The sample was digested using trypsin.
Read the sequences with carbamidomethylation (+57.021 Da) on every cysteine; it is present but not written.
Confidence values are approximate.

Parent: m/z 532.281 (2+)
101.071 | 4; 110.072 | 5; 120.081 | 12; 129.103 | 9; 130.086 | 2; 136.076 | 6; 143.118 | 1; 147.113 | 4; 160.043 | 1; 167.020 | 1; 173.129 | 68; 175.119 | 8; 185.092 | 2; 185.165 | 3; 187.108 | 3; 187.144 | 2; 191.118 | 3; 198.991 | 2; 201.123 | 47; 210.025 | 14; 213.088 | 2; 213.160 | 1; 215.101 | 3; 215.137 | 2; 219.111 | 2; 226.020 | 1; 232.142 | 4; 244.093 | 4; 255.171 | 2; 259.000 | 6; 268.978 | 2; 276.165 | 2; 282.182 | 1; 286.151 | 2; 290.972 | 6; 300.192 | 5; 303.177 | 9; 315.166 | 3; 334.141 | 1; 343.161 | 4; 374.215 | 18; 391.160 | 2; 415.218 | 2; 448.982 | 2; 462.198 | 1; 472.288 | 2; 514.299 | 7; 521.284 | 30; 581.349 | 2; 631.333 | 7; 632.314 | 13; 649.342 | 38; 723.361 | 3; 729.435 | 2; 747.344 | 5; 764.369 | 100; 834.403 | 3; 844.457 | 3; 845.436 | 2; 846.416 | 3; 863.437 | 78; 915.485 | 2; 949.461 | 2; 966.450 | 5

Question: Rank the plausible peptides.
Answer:
* SLVDQFAAGR 0.99

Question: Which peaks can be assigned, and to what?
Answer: y1 (175.119); y2 (232.142); y3 (303.177); y4 (374.215); y5 (521.284); y6 (649.342); y7 (764.369); y8 (863.437); b2 (201.123); b3 (300.192); b4 (415.218); y3-NH3 (286.151); y6-NH3 (632.314); y7-NH3 (747.344); y8-NH3 (846.416); b3-H2O (282.182); a2 (173.129); internal LV-CO (185.165); internal VD-CO (187.108); internal FA-CO (191.118); internal LV (213.160); internal VD (215.101); internal FA (219.111); internal DQ (244.093); internal VDQ (343.161); internal DQF (391.160); internal DQFA (462.198); immonium Q (101.071); immonium F (120.081)

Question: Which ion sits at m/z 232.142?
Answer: The m/z 232.142 peak is y2, meaning the last 2 residues (GR), charge 1+.

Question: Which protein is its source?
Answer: 40S ribosomal protein S8 (ACA1_288920, L8HJ08), residues 200 to 209.

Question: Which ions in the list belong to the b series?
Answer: b2, b3 and b4.

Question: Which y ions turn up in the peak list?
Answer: y1, y2, y3, y4, y5, y6, y7 and y8.